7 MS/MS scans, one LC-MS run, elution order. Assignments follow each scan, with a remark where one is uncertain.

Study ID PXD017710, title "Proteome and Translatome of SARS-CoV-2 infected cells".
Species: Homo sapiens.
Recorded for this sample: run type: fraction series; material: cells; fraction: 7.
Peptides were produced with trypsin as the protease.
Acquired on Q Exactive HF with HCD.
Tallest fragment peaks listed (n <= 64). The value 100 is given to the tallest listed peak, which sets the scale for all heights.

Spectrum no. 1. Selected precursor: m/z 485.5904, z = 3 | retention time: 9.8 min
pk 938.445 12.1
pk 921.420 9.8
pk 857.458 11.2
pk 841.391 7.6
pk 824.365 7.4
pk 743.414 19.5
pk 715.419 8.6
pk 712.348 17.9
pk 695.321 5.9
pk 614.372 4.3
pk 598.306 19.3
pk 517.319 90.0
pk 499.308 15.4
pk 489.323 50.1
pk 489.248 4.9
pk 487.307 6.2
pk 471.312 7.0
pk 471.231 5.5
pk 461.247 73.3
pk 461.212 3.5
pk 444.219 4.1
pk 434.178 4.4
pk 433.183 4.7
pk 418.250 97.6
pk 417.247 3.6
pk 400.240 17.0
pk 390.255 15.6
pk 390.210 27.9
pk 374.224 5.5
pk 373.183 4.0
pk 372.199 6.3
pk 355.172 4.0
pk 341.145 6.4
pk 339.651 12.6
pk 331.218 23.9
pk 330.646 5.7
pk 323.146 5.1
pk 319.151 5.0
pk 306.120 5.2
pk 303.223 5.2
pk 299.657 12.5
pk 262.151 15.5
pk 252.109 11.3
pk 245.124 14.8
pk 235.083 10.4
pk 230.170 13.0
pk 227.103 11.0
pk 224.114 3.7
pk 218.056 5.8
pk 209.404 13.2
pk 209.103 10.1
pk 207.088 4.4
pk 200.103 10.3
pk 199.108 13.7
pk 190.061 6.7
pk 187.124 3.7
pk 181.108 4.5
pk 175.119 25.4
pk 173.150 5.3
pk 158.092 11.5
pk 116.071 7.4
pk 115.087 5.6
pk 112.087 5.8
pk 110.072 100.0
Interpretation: (+229.16)-TSVPENHAQSR
Posterior probability: 99%
Mass error: +1.2 ppm | Explained intensity: 86% | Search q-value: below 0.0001 | Precursor neutral mass: 1453.749 Da | Order not shown by the fragments: none
What each peak is: 110.072 (Imm-H), 112.087 (Imm-R-NH3), 158.092 (y1-NH3), 175.119 (y1), 181.108 (internal-HA-CO), 199.108 (internal-PE-CO), 200.103 (internal-AQ), 209.103 (internal-HA), 224.114 (internal-NH-CO), 227.103 (internal-PE), 230.170 (whole tag), 245.124 (y2-NH3), 252.109 (internal-NH), 262.151 (y2), 299.657 (y5++), 303.223 (a1), 323.146 (internal-NHA), 331.218 (b1), 341.145 (internal-PEN), 372.199 (y3-H2O), 373.183 (y3-NH3), 390.210 (y3), 390.255 (a2), 400.240 (b2-H2O), 418.250 (b2), 444.219 (y4-NH3), 461.212 (y8-NH3++), 461.247 (y4), 489.248 (b7-NH3++), 489.323 (a3), 499.308 (b3-H2O), 517.319 (b3), 598.306 (y5), 614.372 (b4), 695.321 (y6-NH3), 712.348 (y6), 715.419 (a5), 743.414 (b5), 824.365 (y7-NH3), 841.391 (y7), 857.458 (b6), 921.420 (y8-NH3), 938.445 (y8)

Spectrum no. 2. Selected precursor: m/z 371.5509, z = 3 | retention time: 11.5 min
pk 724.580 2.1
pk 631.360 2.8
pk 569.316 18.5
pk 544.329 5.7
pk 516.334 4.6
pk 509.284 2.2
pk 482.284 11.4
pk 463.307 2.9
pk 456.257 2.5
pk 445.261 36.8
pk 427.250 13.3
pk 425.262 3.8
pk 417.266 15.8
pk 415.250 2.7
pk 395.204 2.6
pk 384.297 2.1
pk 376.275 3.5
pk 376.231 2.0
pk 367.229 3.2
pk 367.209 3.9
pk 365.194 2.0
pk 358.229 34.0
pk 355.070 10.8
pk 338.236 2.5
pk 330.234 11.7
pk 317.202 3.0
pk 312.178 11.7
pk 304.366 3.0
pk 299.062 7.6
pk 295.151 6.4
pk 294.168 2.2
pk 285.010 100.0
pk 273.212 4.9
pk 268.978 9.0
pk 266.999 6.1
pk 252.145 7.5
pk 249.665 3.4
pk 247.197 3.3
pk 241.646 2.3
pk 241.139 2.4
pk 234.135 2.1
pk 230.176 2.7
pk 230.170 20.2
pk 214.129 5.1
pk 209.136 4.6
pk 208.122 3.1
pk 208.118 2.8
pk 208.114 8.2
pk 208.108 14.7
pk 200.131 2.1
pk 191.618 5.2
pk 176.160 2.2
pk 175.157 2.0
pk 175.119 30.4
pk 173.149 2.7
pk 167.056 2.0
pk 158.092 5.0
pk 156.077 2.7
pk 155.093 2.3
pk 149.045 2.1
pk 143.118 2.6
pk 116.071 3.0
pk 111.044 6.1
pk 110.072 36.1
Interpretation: (+229.16)-QSVSGLHR
Posterior probability: 99%
Mass error: +0.7 ppm | Explained intensity: 50% | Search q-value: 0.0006 | Precursor neutral mass: 1111.631 Da | Order not shown by the fragments: none
What each peak is: 110.072 (Imm-H), 158.092 (y1-NH3), 175.119 (y1), 230.170 (whole tag), 241.646 (y4++), 294.168 (y2-H2O), 295.151 (y2-NH3), 312.178 (y2), 330.234 (a1), 358.229 (b1), 395.204 (internal-SGLH), 417.266 (a2), 425.262 (y3), 427.250 (b2-H2O), 445.261 (b2), 482.284 (y4), 516.334 (a3), 544.329 (b3), 569.316 (y5), 631.360 (b4)

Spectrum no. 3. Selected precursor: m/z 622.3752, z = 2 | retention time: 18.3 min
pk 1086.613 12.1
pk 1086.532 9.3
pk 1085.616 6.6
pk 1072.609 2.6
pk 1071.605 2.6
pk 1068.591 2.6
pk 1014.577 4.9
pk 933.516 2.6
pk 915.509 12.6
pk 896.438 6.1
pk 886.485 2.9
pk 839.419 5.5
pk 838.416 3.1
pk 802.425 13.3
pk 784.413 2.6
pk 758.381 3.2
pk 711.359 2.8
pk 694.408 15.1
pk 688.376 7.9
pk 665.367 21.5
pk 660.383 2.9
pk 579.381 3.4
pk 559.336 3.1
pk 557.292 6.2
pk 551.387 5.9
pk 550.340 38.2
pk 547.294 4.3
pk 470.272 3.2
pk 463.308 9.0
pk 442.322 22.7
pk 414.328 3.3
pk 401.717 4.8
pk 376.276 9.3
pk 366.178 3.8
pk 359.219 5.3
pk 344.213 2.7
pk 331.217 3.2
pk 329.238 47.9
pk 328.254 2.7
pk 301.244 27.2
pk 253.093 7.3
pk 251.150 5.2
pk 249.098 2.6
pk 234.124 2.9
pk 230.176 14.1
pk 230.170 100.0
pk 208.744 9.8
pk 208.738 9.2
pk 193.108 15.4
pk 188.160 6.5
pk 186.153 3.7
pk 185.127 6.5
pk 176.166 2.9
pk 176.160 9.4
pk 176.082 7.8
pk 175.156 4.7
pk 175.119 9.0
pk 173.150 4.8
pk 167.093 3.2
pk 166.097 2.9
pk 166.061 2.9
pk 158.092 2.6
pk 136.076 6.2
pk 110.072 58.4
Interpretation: (+229.16)-VLHDSSK(+229.16)
Posterior probability: 99%
Mass error: +1.7 ppm | Explained intensity: 64% | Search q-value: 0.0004 | Precursor neutral mass: 1242.736 Da | Order not shown by the fragments: none
What each peak is: 110.072 (Imm-H), 230.170 (whole tag), 251.150 (internal-LH), 253.093 (internal-HD), 301.244 (a1), 329.238 (b1), 366.178 (internal-LHD), 376.276 (y1), 401.717 (y5++), 414.328 (a2), 442.322 (b2), 463.308 (y2), 550.340 (y3), 551.387 (a3), 579.381 (b3), 665.367 (y4), 694.408 (b4), 784.413 (y5-H2O), 802.425 (y5), 915.509 (y6)

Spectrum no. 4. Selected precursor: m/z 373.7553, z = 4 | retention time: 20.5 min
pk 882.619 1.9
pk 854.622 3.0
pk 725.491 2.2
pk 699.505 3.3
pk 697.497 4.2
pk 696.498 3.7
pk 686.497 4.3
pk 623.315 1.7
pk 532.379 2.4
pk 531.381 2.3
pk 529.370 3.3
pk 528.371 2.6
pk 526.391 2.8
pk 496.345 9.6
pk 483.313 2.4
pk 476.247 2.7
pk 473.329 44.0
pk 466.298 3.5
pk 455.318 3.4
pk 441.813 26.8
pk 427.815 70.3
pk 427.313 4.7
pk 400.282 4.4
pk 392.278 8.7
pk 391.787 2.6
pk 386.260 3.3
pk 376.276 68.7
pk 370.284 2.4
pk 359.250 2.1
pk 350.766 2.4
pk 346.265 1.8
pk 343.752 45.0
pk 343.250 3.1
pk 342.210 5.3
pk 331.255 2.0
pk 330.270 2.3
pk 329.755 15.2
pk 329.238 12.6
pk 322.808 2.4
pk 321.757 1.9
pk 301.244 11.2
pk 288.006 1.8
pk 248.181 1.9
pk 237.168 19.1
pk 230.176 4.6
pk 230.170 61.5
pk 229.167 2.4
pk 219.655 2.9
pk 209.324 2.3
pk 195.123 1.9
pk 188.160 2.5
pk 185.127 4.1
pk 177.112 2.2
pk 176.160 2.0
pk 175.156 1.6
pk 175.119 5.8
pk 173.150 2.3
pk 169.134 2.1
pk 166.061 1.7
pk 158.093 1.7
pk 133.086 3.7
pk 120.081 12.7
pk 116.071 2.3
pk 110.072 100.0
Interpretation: (+229.16)-VK(+229.16)PVHPK(+229.16)
Posterior probability: 99%
Mass error: +1.0 ppm | Explained intensity: 64% | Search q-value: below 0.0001 | Precursor neutral mass: 1490.992 Da | Order not shown by the fragments: none
What each peak is: 110.072 (Imm-H), 230.170 (whole tag), 237.168 (y2++), 301.244 (a1), 329.238 (b1), 343.752 (b2++), 359.250 (y1-NH3), 376.276 (y1), 392.278 (b3++), 441.813 (b4++), 455.318 (y2-H2O), 473.329 (y2), 686.497 (b2), 854.622 (a4), 882.619 (b4)

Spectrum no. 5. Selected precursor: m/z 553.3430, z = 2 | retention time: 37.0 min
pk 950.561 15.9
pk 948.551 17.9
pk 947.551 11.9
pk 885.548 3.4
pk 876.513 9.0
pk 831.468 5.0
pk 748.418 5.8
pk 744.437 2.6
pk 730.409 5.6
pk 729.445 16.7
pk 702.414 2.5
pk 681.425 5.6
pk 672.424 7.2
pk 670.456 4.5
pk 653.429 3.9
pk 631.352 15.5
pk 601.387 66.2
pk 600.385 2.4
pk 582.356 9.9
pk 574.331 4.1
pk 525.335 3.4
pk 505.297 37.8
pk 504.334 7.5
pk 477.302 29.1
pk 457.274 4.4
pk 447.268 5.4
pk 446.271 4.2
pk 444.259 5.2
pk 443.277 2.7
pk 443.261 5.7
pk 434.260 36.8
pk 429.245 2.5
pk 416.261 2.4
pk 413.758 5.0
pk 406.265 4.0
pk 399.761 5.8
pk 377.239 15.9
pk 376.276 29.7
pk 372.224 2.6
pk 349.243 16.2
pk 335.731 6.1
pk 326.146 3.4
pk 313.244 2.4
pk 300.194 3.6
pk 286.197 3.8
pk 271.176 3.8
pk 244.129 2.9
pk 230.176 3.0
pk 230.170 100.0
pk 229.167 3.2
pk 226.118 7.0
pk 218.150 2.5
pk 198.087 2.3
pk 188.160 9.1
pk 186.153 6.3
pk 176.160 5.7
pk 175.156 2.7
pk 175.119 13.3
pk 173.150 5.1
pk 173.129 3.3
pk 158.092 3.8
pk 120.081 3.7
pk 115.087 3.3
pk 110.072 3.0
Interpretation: (+229.16)-FAGPAGK(+229.16)
Posterior probability: 30%
Runners-up: (+229.16)-AFGPAGK(+229.16) [10%]
The order of two neighbouring residues is in doubt.
Precursor neutral mass: 1104.671 Da
What each peak is, taking the likeliest candidate: 120.081 (Imm-F), 226.118 (internal-AGP), 230.170 (whole tag), 349.243 (a1), 376.276 (y1), 377.239 (b1), 477.302 (a3), 504.334 (y3), 505.297 (b3), 601.387 (y4), 702.414 (a6), 729.445 (y6), 730.409 (b6)

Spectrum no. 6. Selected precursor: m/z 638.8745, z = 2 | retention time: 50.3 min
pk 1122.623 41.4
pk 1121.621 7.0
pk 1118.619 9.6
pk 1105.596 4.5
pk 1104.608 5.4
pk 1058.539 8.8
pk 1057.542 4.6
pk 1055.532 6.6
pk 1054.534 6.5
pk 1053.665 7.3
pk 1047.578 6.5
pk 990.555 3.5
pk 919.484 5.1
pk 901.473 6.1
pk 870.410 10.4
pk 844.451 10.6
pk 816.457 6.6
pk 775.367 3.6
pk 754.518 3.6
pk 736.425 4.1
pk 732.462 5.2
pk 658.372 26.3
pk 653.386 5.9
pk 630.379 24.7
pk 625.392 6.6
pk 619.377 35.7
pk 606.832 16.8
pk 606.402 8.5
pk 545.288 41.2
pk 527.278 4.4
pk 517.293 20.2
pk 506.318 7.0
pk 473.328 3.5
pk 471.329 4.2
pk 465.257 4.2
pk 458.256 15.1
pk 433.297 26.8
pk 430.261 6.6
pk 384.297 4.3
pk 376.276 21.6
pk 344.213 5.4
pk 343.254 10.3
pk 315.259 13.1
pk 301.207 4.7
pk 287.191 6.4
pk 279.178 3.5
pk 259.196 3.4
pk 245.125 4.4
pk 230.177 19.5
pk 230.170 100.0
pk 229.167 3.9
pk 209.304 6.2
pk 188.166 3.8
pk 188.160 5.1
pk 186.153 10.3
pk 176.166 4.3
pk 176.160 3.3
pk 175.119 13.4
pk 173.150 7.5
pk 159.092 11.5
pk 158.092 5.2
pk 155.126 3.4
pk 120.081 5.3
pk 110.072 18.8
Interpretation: (+229.16)-GGNSIWGK(+229.16)
Posterior probability: 99%
Mass error: +0.3 ppm | Explained intensity: 53% | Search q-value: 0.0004 | Precursor neutral mass: 1275.734 Da | Order not shown by the fragments: none
What each peak is: 159.092 (Imm-W), 230.170 (whole tag), 259.196 (a1), 287.191 (b1), 344.213 (b2), 376.276 (y1), 430.261 (a3), 433.297 (y2), 458.256 (b3), 517.293 (a4), 527.278 (b4-H2O), 545.288 (b4), 619.377 (y3), 630.379 (a5), 658.372 (b5), 732.462 (y4), 816.457 (a6), 844.451 (b6), 901.473 (b7), 990.555 (y7)

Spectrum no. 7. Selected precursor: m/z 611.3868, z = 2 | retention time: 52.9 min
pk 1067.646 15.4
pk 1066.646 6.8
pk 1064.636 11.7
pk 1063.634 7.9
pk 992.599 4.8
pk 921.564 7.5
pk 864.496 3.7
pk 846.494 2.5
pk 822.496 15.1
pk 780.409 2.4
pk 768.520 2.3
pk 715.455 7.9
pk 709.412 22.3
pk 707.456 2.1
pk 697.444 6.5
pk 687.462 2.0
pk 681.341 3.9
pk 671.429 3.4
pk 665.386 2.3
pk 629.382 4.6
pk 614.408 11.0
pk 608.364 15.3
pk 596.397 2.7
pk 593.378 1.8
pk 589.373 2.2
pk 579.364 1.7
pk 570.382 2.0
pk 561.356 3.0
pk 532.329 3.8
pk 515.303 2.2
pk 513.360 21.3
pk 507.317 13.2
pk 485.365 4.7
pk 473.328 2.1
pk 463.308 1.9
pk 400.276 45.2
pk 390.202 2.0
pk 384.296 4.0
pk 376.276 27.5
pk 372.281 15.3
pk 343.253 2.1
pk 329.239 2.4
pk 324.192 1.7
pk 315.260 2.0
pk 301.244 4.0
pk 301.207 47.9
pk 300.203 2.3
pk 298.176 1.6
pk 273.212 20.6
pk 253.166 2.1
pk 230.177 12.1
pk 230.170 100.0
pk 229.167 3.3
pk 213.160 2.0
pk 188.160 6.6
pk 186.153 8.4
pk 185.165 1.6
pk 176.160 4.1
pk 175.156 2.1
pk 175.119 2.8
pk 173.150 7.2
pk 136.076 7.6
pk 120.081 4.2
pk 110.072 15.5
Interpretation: (+229.16)-AVITTMK(+229.16)
Posterior probability: 99%
Mass error: +1.8 ppm | Explained intensity: 67% | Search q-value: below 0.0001 | Precursor neutral mass: 1220.759 Da | Order not shown by the fragments: none
What each peak is: 185.165 (internal-VI-CO), 213.160 (internal-VI), 230.170 (whole tag), 273.212 (a1), 301.207 (b1), 372.281 (a2), 376.276 (y1), 400.276 (b2), 485.365 (a3), 507.317 (y2), 513.360 (b3), 596.397 (b4-H2O), 608.364 (y3), 614.408 (b4), 687.462 (a5), 697.444 (b5-H2O), 709.412 (y4), 715.455 (b5), 822.496 (y5), 846.494 (b6), 921.564 (y6)